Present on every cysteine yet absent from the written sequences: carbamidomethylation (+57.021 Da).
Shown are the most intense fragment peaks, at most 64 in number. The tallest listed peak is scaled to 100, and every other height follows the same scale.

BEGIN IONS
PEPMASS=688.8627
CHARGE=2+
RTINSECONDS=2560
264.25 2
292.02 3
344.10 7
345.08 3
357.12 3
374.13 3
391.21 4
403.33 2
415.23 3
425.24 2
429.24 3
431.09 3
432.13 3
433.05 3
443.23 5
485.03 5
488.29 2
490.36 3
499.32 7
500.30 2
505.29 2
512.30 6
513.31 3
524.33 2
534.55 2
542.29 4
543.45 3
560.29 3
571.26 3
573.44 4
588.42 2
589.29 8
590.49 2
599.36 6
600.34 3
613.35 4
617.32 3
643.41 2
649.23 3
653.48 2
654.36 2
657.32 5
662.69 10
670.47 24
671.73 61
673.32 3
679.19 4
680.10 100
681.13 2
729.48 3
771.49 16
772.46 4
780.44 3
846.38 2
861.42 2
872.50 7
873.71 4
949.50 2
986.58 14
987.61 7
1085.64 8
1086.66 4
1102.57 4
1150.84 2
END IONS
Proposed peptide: QYVNTTGNPALAK
Assignment confidence: confident, 99%
Modified residues: none
Intensity explained: 52%
Cleavages seen: 7 of 12
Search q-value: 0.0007
From protein: Bifunctional NAD(P)H-hydrate repair enzyme (nnrD, A0A7V9Z7T5)
Position in protein: 428-440
Order not fixed by the main ion series: Q1-Y2, P9-K13
Fragment ions: 499.32: y5 | 613.35: y6 | 670.47: y7 | 771.49: y8 | 872.50: y9 | 986.58: y10 | 1085.64: y11 | 391.21: b3 | 505.29: b4 | 653.48: y7-17 | 374.13: b3-17 | 488.29: b4-17 | 589.29: b5-17 | 861.42: b8-17 | 264.25: a2 | 680.10: parent-18(2+) | 500.30: y5 isotope | 590.49: b5-17 isotope | 772.46: y8 isotope | 987.61: y10 isotope | 1086.66: y11 isotope

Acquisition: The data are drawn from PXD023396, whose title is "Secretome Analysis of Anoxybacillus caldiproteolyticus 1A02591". Sample from Thermaerobacillus caldiproteolyticus. Secreted proteases of a thermophilic deep-sea hydrothermal vent bacterium were surveyed to understand its role in organic nitrogen degradation. The strain was grown in casein medium and the culture supernatant proteome was analysed in a single run. The sample was digested using trypsin. Peptides were fragmented with CID and the spectra were recorded on LTQ Orbitrap Elite. Fragment tolerance: 0.5 m/z.